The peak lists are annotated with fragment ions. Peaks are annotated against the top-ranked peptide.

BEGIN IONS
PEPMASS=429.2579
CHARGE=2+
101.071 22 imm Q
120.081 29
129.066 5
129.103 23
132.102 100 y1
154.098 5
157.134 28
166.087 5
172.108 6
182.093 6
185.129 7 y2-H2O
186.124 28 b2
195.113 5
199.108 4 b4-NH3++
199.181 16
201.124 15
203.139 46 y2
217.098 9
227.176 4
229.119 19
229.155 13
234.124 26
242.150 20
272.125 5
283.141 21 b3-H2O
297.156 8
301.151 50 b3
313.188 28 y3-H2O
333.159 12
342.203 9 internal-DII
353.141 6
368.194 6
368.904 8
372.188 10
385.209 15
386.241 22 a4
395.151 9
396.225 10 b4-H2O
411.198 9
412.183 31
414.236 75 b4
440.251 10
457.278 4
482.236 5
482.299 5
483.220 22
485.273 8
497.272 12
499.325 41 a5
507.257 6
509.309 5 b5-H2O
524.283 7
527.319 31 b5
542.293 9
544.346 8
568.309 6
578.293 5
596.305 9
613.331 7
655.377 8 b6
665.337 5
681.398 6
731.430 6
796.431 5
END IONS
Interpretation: GKDIIQAL - almost certain, 99%
Modified residues: none
Elemental formula: C38H68N10O12
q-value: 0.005
Protein: Annexin (nex-1, G5EEA8)
Location: 59-66
Precursor neutral mass: 856.501 Da
Stretches of unproven order: G1-K2

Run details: Sample origin: Caenorhabditis elegans. Peptides were produced with chymotrypsin as the protease.